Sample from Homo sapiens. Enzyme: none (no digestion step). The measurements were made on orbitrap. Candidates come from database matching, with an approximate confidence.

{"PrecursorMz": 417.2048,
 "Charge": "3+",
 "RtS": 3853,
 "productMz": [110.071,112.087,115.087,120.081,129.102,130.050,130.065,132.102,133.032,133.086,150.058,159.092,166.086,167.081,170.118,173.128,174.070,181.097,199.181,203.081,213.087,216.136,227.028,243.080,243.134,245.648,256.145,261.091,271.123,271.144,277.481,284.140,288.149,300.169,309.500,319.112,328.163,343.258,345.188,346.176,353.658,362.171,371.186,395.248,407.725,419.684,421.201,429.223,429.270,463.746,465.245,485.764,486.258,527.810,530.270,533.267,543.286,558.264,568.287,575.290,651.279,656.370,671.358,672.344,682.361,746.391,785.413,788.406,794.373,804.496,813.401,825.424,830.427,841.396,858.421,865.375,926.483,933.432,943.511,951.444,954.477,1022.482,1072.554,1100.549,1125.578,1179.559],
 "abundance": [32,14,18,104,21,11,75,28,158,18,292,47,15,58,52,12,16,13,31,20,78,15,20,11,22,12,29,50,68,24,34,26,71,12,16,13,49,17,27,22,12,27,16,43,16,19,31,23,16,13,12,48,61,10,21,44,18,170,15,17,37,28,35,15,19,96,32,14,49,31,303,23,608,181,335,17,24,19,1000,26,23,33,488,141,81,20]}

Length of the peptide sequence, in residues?
Residue count: 9.

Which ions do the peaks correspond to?
150.058: y1, 288.149: b2, 575.290: b4, 672.344: b5, 858.421: b6, 486.258: b7^2+, 1100.549: b8, 261.091: y2-H2O, 813.401: y6-H2O, 271.123: b2-NH3, 558.264: b4-NH3, 328.163: b5-NH3^2+, 841.396: b6-NH3, 421.201: b6-NH3^2+, 954.477: b7-NH3, 830.427: a6, 1072.554: a8, 112.087: imm R-NH3, 159.092: imm W

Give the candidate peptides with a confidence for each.
MRMRPWLEM [99%]

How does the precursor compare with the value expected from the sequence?
Calculation gives m/z 417.2049, hence an error of -0.3 ppm.

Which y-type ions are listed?
y1.

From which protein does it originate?
Interferon regulatory factor 1 (IRF1, P10914), residues 6 to 14.

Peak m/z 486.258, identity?
The ion b7^2+ gives the peak at m/z 486.258; it corresponds to the first 7 residues (MRMRPWL), charge 2+.